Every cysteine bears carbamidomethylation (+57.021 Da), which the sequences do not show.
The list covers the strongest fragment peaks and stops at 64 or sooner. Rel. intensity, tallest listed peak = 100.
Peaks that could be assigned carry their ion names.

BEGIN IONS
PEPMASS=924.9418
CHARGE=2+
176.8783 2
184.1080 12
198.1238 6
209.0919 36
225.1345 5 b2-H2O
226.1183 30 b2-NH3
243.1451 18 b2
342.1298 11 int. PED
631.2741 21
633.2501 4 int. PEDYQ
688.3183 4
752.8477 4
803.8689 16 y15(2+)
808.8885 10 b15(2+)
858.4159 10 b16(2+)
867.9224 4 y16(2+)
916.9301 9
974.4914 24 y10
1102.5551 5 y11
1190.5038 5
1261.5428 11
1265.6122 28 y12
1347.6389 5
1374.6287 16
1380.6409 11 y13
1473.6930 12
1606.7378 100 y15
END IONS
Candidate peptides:
  NKPEDYQGGRTGEAIVD (99%)
PTMs: none
Monoisotopic mass: 1847.8650 Da
Mass error: +2.2 ppm
Bond coverage: 8 of 16
Protein's organism: Mus musculus

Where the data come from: No enzymatic digestion preceded the measurement of these peptides. MS used: Q Exactive.